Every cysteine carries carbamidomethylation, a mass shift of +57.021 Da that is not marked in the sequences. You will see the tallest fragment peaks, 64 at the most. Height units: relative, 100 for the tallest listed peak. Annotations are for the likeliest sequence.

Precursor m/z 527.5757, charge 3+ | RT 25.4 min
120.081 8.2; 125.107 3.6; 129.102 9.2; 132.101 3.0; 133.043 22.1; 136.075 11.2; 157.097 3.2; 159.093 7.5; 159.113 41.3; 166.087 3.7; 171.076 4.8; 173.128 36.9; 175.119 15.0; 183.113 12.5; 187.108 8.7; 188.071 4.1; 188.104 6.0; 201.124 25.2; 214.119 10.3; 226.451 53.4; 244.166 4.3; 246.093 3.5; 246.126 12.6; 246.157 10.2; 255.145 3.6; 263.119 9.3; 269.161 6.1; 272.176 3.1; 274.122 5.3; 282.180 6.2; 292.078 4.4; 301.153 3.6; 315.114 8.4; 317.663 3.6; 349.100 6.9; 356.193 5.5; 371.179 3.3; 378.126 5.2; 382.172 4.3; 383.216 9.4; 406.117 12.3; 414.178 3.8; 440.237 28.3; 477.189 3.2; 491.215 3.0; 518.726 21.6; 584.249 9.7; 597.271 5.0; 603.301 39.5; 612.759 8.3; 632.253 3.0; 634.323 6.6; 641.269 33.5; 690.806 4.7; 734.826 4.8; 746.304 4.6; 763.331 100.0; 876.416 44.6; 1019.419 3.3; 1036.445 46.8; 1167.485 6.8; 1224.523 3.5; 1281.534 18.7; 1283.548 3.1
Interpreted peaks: 175.119 [y1 +R], 246.157 [y2 +A], 383.216 [y3 +H], 440.237 [y4 +G], 603.301 [y5 +Y], 763.331 [y6 +C], 382.172 [y6^2+], 876.416 [y7 +I], 1036.445 [y8 +C], 518.726 [y8^2+], 1167.485 [y9 +M], 584.249 [y9^2+], 612.759 [y10^2+ +G], 1281.534 [y11 +G], 641.269 [y11^2+], 690.806 [y12^2+ +V], 201.124 [b2 +IS], 746.304 [y6-NH3], 1019.419 [y8-NH3], 183.113 [b2-H2O], 282.180 [b3-H2O], 173.128 [a2], 129.102 [int. VG-CO], 157.097 [int. VG], 159.113 [int. SV-CO], 187.108 [int. SV], 214.119 [int. VGG], 246.093 [int. GGM], 246.126 [int. CI-CO], 274.122 [int. CI], 292.078 [int. MC], 301.153 [int. SVGG], 349.100 [int. GMC], 133.043 [imm. C(cam)], 136.075 [imm. Y]
Interpretation: ISVGGMCICYGHAR
Match probability: 0.99
Other contenders: none
Modifications: only the fixed ones; Monoisotopic mass: 1579.7058 Da; Precursor mass error: -0.3 ppm; Species: Homo sapiens; Precursor neutral mass: 1579.705 Da

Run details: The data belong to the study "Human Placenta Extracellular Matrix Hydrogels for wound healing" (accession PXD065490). The sample was taken from Homo sapiens. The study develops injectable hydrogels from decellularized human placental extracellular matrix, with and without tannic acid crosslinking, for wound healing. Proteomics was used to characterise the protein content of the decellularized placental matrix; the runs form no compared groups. Sample conditions: material: decellularized placental extracellular matrix. The proteins underwent trypsin digestion. Analysis was carried out on Orbitrap Exploris 480.